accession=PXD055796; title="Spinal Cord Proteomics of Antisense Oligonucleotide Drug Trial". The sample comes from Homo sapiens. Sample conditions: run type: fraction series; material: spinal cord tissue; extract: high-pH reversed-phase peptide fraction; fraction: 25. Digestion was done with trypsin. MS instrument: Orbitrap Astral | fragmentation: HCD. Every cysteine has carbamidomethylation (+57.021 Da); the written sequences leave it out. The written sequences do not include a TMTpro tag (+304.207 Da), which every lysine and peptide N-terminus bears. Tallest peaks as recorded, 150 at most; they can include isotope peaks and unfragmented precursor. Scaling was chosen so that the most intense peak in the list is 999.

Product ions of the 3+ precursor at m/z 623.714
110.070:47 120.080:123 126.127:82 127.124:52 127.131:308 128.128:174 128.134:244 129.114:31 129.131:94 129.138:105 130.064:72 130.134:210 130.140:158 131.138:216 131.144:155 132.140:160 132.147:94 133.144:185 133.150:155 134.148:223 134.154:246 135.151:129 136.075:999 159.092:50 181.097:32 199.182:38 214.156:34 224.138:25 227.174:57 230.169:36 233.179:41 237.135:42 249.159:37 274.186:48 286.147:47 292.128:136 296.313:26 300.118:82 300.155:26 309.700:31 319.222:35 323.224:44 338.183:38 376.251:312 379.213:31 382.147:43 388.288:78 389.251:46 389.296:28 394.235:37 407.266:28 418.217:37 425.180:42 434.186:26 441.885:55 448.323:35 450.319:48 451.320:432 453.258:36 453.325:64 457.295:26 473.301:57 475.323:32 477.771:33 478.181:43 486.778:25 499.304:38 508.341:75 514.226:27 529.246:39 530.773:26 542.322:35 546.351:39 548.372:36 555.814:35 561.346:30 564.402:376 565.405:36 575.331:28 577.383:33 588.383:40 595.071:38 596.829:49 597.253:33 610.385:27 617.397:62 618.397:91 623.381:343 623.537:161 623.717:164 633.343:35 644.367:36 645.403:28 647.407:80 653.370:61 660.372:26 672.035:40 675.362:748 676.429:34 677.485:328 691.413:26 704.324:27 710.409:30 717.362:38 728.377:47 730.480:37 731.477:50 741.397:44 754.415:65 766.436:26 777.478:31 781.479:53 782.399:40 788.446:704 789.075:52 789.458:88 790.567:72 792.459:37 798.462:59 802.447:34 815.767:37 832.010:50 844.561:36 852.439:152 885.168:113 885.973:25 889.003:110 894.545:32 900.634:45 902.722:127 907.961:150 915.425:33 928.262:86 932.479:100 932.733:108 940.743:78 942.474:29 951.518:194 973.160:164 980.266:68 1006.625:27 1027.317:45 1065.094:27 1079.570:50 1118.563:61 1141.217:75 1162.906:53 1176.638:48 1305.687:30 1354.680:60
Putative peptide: APSDLYQIILK - firm, 99%
Mods: only the fixed ones
Formula: C75[13C]14H147N15[15N]4O23
Backbone bonds with an ion: 9 of 10
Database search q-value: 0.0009
Protein match: Calpain-1 catalytic subunit (CAPN1, P07384)
Taxon: Homo sapiens
Neutral mass: 1868.120 Da
What each peak is: 126.13 [reporter], 127.12 [reporter], 127.13 [reporter], 128.13 [reporter], 128.13 [reporter], 129.13 [reporter], 129.14 [reporter], 130.13 [reporter], 130.14 [reporter], 131.14 [reporter], 131.14 [reporter], 132.14 [reporter], 132.15 [reporter], 133.14 [reporter], 133.15 [reporter], 134.15 [reporter], 134.15 [reporter], 135.15 [reporter], 136.08 [Imm-Y], 227.17 [int II], 292.13 [int YQ], 300.12 [int PSD], 376.25 [b1], 451.32 [y1], 473.30 [b2], 542.32 [b3-H2O], 564.40 [y2], 565.41 [y2 isotope], 623.72 [prec+++], 675.36 [b4], 677.49 [y3], 704.32 [int PSDLYQ], 788.45 [b5], 790.57 [y4], 951.52 [b6], 1079.57 [b7]